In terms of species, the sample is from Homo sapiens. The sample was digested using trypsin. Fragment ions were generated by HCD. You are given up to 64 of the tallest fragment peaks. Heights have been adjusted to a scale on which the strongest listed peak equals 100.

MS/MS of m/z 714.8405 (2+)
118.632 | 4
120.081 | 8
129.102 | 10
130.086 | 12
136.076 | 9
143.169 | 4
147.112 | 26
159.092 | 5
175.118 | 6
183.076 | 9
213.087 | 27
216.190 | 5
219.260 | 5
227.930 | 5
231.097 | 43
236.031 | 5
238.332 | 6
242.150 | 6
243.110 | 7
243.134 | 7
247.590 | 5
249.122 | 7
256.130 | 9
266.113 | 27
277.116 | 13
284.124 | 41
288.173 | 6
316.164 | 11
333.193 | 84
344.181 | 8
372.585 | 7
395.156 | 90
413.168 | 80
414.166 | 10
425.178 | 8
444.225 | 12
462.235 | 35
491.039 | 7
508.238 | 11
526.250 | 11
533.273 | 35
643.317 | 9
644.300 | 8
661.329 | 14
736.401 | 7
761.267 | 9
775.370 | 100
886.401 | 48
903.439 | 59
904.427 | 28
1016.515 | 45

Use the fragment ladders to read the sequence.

Precursor record: m/z 714.8405 | charge 2+ | neutral mass 1427.666 Da.

y series, C-terminal end first, starting from the mass of water plus a proton (19.018):
y1 147.112: +128.094 = K
y2 333.193: +186.081 = W
y3 462.235: +129.042 = E
y4 533.273: +71.038 = A
y5 661.329: +128.056 = Q
y6 775.370: +114.041 = N
y7 903.439: +128.069 = Q
y8 1016.515: +113.076 = L/I
Interval from the last y ion to the full peptide (MH+): 412.16 = residues not identified by this step

The b series is read from the N-terminus and starts from a proton (1.007):
b? 183.076: +182.069 = residues not identified by this step
b? 284.124: +101.048 = T
b? 413.168: +129.044 = E
b? 526.250: +113.082 = L/I

Combined: (182.069 Da)TELQNQAEWK. These steps give only the mass of each gap. Any L could be I.

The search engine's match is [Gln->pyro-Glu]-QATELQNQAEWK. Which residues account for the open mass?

[Gln->pyro-Glu]-QA weighs 182.069, for the gap of 182.069.
Whole peptide: calculated 1427.668 Da, measured 1427.666.

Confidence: 99%
Identified fragments:
129.10 → y1-H2O
130.09 → y1-NH3
147.11 → y1
159.09 → W immonium
183.08 → b2
213.09 → internal TE-H2O
231.10 → internal TE
242.15 → internal LQ
243.11 → internal QN
243.13 → internal EL
256.13 → a3
266.11 → b3-H2O
284.12 → b3
316.16 → y2-NH3
333.19 → y2
344.18 → internal TEL
395.16 → b4-H2O
413.17 → b4
444.23 → y3-H2O
462.24 → y3
508.24 → b5-H2O
526.25 → b5
533.27 → y4
643.32 → y5-H2O
644.30 → y5-NH3
661.33 → y5
775.37 → y6
886.40 → y7-NH3
903.44 → y7
1016.52 → y8